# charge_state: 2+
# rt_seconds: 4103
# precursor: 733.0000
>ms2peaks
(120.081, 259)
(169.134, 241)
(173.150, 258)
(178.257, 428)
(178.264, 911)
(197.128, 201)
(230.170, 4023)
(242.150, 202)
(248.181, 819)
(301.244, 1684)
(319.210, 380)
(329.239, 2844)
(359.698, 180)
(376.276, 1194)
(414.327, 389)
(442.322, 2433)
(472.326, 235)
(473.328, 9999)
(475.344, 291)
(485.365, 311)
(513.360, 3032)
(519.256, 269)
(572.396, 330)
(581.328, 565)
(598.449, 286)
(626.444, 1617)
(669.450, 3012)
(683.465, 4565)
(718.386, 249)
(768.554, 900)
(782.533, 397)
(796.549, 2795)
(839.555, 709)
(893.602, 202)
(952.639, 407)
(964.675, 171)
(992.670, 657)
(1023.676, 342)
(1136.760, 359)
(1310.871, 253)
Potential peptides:
#1 (tmt)-VIALGLPVPK(tmt) [very strong]
Formula: C65[13C]8H127N13[15N]2O15; Calculated monoisotopic mass: 1463.9845 Da; Share of listed intensity explained: 89%; Order taken from the database: none
Annotated peaks: {"int. PV-CO": 169.134, "int. PV": 197.128, "tag ion": 230.170, "int. ALG": 242.150, "a(1)": 301.244, "b(1)": 329.239, "y(1)": 376.276, "a(2)": 414.327, "b(2)": 442.322, "y(2)": 473.328, "a(3)": 485.365, "b(3)": 513.360, "y(3)": 572.396, "a(4)": 598.449, "b(4)": 626.444, "y(4)": 669.450, "b(5)": 683.465, "a(6)": 768.554, "y(5)": 782.533, "b(6)": 796.549, "y(6)": 839.555, "b(7)": 893.602, "y(7)": 952.639, "a(8)": 964.675, "b(8)": 992.670, "y(8)": 1023.676, "y(9)": 1136.760}

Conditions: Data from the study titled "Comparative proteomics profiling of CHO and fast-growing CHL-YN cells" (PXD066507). The sample was taken from Cricetulus griseus. Recorded for this sample: tmt channels: CHO-K1-IgG cells, CHL-YN-IgG cells, lung tissue (triplicates); fraction: 23. For digestion, trypsin was used. Spectra from Orbitrap Fusion Lumos, fragmentation method HCD.